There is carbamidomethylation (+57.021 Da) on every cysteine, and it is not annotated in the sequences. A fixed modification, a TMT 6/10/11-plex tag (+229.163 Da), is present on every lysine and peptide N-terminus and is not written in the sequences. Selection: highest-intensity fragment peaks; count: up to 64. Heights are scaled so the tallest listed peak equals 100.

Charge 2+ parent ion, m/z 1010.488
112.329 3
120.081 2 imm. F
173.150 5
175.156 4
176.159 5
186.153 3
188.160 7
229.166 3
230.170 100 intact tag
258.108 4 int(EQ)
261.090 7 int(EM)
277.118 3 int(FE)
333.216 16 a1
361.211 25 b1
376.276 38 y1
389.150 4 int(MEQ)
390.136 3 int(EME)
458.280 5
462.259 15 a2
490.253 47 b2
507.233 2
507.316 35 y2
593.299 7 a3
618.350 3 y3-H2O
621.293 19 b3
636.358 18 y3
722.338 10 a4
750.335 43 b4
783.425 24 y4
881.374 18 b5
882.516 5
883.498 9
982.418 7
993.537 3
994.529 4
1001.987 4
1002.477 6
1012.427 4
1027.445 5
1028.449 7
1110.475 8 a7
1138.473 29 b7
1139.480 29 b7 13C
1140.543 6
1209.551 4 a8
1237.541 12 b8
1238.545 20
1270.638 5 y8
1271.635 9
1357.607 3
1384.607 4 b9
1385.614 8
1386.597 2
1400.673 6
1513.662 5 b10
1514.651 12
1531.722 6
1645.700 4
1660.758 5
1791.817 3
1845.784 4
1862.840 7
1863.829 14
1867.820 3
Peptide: MEMEMEQVFEMK
Probability correct: 0.99
Other contenders: none
PTMs: only the fixed ones; Chemical formula: C81[13C]8H144N16[15N]2O26S4; Order not fixed by the main ion series: E6-Q7

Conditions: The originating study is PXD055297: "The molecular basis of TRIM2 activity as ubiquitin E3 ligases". The study covers Homo sapiens and Mus musculus. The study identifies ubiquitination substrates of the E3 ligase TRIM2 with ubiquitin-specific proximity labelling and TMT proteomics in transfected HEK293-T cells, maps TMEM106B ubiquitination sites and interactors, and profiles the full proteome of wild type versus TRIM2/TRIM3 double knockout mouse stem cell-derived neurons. Sample details: method: TMT isobaric labelling, high pH reversed-phase fractionation, nanoLC-MS/MS DDA; fraction: fraction 11. Protease used: trypsin. Spectra were acquired by HCD fragmentation.